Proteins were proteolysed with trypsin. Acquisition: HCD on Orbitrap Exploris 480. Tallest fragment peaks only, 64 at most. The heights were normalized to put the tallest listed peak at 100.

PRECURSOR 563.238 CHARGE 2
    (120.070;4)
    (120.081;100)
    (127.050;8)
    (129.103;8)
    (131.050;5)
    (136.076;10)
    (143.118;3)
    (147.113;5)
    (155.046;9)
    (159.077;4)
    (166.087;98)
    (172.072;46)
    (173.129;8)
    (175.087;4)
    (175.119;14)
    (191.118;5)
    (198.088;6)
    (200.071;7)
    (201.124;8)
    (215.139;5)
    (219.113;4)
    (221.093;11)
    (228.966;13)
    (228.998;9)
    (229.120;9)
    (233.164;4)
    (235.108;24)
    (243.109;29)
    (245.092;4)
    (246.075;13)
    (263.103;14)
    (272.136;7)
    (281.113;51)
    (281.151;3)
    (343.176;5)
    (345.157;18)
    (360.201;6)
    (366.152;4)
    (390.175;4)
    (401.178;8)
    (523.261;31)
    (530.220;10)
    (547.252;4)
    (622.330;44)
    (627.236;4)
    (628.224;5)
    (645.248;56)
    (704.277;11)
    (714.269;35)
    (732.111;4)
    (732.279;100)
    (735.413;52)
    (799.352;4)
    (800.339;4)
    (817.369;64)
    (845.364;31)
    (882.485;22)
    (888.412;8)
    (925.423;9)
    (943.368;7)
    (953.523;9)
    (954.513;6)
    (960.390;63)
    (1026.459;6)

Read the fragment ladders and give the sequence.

The precursor's neutral mass is 1124.461 Da, given m/z 563.238 and charge 2+.

b-ion ladder, read starting at the N-terminus, from a single proton (1.007):
b2 272.136: +271.129 = possibly D + R
b3 401.178: +129.042 = E
b4 530.220: +129.042 = E
b5 645.248: +115.028 = D
b6 732.279: +87.031 = S
b7 845.364: +113.085 = L/I
b8 960.390: +115.026 = D
End of the b ladder to MH+ - H2O: 147.07 = F

Sequence with mass gaps: [271.129 Da]EEDSLDF. Each L may be isoleucine.

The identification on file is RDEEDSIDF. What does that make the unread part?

RD accounts for the 271.129 gap (calc. 271.128).
The whole peptide comes to 1124.462 Da, against 1124.461 measured.

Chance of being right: 99%
Annotated peaks:
732.28,b6
120.08,imm F
166.09,y1
817.37,a7
960.39,b8
645.25,b5
281.11,y2
714.27,b6-H2O
845.36,b7
263.10,y2-H2O
530.22,b4
229.12,ID internal
401.18,b3
173.13,SI-CO internal
201.12,SI internal
943.37,b8-NH3
272.14,b2
628.22,b5-NH3
627.24,b5-H2O